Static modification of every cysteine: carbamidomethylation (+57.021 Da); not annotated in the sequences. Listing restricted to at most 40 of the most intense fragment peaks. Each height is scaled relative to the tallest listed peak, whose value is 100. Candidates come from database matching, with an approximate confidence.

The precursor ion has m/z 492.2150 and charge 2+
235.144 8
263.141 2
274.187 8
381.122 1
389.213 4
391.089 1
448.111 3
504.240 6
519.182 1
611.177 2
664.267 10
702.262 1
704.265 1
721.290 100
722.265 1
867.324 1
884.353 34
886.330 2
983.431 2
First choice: VYGCDDVR
Confidence: very high, 99%
Mods: only the fixed ones
Intensity explained: 95%
Taxon: Akkermansia muciniphila
Interpreted peaks:
y2: 274.187
y3: 389.213
y4: 504.240
y5: 664.267
y6: 721.290
y7: 884.353
b2: 263.141
y6-NH3: 704.265
y7-NH3: 867.324
a2: 235.144
YGC internal: 381.122
CDD internal: 391.089
GCDD internal: 448.111

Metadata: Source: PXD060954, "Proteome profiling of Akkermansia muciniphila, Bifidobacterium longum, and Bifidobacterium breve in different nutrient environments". The sample originates from Akkermansia muciniphila ATCC BAA-835. Enzymatic digestion was performed using trypsin. The instrument was timsTOF Pro.